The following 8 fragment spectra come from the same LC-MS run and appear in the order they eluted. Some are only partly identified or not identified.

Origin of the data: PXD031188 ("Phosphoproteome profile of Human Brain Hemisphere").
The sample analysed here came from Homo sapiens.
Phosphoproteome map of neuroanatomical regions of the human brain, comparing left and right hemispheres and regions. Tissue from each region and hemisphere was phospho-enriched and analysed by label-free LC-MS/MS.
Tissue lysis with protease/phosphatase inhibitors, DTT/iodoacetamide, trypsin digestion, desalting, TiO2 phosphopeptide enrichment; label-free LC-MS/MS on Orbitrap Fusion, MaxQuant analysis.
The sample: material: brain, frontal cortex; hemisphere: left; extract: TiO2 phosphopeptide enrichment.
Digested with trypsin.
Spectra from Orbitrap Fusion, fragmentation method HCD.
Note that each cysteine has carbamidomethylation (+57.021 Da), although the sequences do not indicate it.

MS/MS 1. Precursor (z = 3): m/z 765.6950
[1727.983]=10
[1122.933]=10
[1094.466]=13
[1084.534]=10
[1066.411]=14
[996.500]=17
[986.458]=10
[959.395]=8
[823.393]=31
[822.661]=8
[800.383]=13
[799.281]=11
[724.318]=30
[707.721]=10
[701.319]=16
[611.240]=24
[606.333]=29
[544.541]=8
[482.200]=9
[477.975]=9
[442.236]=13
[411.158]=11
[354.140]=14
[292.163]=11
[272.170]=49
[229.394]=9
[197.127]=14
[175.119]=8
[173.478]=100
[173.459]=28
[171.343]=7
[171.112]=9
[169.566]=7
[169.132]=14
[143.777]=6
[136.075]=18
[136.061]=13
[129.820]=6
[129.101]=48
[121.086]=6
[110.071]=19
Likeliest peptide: TDHGAEIVYKSPVVSGDTS(+79.97)PR
Match confidence: 95%
Source protein: Microtubule-associated protein tau (MAPT, P10636); Observed mass: 2294.063 Da; Order taken from the database: T1-H3, K10-S19
Annotated peaks:
imm(H)	110.071
imm(Y)	136.075
PV-28 internal	169.132
y1	175.119
PV internal	197.127
y2	272.170
YK internal	292.163
b3	354.140
b4	411.158
y4-98	442.236
b5	482.200
y12-98^2+	606.333
b6	611.240
y7-98	701.319
b7	724.318
y8-98	800.383
b8	823.393
b9	986.458
y10-98	996.500

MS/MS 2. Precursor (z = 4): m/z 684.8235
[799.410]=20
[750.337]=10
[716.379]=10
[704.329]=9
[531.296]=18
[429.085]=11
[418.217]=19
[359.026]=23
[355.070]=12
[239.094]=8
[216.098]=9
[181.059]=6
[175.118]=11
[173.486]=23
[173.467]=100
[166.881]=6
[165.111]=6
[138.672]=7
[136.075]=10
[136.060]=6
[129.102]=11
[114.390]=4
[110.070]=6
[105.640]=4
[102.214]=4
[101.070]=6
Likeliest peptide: SQHQTKEEQSQITSQVT(+79.97)GQIGWR
Match confidence: 65%
Alternative assignments: SQHQTKEEQSQITS(+79.97)QVTGQIGWR (10%); SQHQTKEEQS(+79.97)QITSQVTGQIGWR (5%)
Observed mass: 2735.265 Da
Annotated peaks (top candidate):
imm(Q)	101.070
imm(H)	110.070
y1	175.118
b2	216.098
y3	418.217
y4	531.296
b12-17^2+	704.329
y6	716.379
y7-98	799.410

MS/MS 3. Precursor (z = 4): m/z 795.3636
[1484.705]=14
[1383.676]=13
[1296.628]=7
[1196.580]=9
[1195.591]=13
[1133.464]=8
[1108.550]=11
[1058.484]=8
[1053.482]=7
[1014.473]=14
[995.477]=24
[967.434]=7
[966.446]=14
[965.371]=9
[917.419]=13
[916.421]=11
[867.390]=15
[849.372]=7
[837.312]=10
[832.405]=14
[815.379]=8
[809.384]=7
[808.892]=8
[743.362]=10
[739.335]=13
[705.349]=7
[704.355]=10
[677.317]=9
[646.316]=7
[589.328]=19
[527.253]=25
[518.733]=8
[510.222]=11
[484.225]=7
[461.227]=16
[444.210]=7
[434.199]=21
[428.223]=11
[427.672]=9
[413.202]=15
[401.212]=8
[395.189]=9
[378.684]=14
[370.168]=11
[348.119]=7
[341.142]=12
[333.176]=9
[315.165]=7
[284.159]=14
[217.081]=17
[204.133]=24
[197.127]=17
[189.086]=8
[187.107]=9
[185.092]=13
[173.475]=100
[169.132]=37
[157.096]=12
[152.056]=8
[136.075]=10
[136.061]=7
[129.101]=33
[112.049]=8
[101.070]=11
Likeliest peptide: SGKQGS(+79.97)PDQVSPVSEMTSTSLYQDKQEGK
Match confidence: 98%
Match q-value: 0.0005; Source protein: Microtubule-associated protein 1B (MAP1B, P46821); Observed mass: 3177.425 Da; Order taken from the database: S1-Q4, G5-D8, V10-S11, P12-V13, S14-M16, G28-K29
Annotated peaks:
imm(Q)	101.070
y1-18	129.101
imm(Y)	136.075
SP-28 internal	157.096
PV-28 internal	169.132
SP internal	185.092
y2-17	187.107
TS internal	189.086
PV internal	197.127
y2	204.133
SE internal	217.081
VSP internal	284.159
y3-18	315.165
y3	333.176
PDQ internal	341.142
SEM internal	348.119
b8-98^2+	370.168
b4	401.212
PVSE internal	413.202
b9-98^2+	434.199
y4-17	444.210
y4	461.227
b6-98	527.253
y5	589.328
y6	704.355
b8-98	739.335
y7-17	815.379
y7	832.405
b8	837.312
b9-98	867.390
y16^2+	916.421
b9	965.371
b10-98	966.446
y8	995.477
y18^2+	1014.473
b11-98	1053.482
y9	1108.550
b11-18	1133.464
y10	1195.591
y11	1296.628
y12	1383.676
y13	1484.705

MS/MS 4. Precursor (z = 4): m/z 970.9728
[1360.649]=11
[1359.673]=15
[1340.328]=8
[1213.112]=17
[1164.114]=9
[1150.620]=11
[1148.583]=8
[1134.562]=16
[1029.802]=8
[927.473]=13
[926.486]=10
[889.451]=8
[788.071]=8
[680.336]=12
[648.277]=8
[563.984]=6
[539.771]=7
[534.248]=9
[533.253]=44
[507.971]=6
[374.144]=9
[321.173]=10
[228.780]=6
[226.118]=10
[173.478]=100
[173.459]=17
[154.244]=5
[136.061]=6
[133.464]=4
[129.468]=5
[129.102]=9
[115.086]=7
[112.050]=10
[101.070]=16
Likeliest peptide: MNQLLSRT(+79.97)PALS(+79.97)PQRPLTTQQPQSGTLKDPDSSK
Match confidence: 40%
Alternative assignments: MNQLLS(+79.97)RTPALS(+79.97)PQRPLTTQQPQSGTLKDPDSSK (20%); MNQLLSRTPALS(+79.97)PQRPLT(+79.97)TQQPQSGTLKDPDSSK (5%); MNQLLS(+79.97)RT(+79.97)PALSPQRPLTTQQPQSGTLKDPDSSK (5%)
Observed mass: 3879.862 Da
Annotated peaks (top candidate):
imm(Q)	101.070
y1-18	129.102
y3	321.173
b3	374.144
y5	533.253
y6	648.277
y13^2+	680.336
y8	889.451
b8-98	926.486
y11	1134.562
b20-98^2+	1148.583
y13	1359.673

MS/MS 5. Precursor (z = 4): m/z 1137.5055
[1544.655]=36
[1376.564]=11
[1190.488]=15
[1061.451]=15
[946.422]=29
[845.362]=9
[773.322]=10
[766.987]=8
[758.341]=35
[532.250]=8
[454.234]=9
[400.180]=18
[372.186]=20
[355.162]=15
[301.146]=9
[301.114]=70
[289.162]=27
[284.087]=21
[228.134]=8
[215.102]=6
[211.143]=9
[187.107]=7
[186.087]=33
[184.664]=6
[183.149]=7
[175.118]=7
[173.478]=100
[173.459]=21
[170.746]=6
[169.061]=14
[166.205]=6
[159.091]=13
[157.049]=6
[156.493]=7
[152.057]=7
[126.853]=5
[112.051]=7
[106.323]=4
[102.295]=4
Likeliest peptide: GQDVVQEWQETS(+79.97)PTREEPAGEQKELAPAWEDTSPEQDNR
Match confidence: 75%
Alternative assignments: GQDVVQEWQET(+79.97)SPTREEPAGEQKELAPAWEDTSPEQDNR (10%); GQDVVQEWQETSPT(+79.97)REEPAGEQKELAPAWEDTSPEQDNR (5%)
Source protein: Microtubule-associated protein 1A (MAP1A, P78559); Observed mass: 4545.993 Da
Annotated peaks (top candidate):
imm(W)	159.091
b2-17	169.061
y1	175.118
b2	186.087
DV-28 internal	187.107
DV internal	215.102
VQ internal	228.134
b3-17	284.087
y2	289.162
b3	301.114
PEQ internal	355.162
a4	372.186
b4	400.180
y4	532.250
y6	758.341
y7	845.362
y8	946.422
y9	1061.451
y10	1190.488
y11	1376.564
y13	1544.655

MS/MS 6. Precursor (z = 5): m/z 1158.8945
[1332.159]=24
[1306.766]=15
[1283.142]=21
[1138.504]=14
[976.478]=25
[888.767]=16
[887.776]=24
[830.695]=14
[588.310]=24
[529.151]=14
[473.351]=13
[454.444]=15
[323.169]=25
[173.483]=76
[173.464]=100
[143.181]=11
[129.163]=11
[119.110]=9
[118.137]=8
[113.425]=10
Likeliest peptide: no confident match
Observed mass: 5789.436 Da

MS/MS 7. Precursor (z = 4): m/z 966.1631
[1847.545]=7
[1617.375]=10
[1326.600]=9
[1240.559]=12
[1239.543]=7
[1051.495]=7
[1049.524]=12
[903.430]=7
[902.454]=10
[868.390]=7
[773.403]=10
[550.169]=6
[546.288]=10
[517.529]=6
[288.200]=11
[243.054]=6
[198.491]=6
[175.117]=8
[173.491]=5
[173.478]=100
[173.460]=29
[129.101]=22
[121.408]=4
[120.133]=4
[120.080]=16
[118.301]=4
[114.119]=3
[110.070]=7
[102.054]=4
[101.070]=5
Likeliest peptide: S(+79.97)AKDSDDEEEVVHVDRDHFMDEFFEQVEEIR
Match confidence: 30%
Alternative assignments: SAKDS(+79.97)DDEEEVVHVDRDHFMDEFFEQVEEIR (25%)
Observed mass: 3860.623 Da
Annotated peaks (top candidate):
imm(Q)	101.070
imm(E)	102.054
imm(H)	110.070
imm(F)	120.080
y1	175.117
y2	288.200
y4	546.288
y6	773.403
y7	902.454
y8	1049.524
y19^2+	1239.543

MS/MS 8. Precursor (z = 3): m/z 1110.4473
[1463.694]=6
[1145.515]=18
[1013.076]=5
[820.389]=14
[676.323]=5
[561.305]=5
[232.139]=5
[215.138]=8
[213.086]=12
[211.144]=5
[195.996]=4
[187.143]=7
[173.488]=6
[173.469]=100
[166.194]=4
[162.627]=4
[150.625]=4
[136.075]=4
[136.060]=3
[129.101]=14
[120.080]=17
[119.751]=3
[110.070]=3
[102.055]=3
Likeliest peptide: DPFPDVVHLEEQDS(+79.97)GGSNT(+79.97)PEQDDLSEGR
Match confidence: 25%
Alternative assignments: DPFPDVVHLEEQDSGGS(+79.97)NT(+79.97)PEQDDLSEGR (25%); DPFPDVVHLEEQDS(+79.97)GGS(+79.97)NTPEQDDLSEGR (10%)
Observed mass: 3328.320 Da
Annotated peaks (top candidate):
imm(E)	102.055
imm(H)	110.070
imm(F)	120.080
b2	213.086
y2	232.139
y5	561.305
y6	676.323
y10	1145.515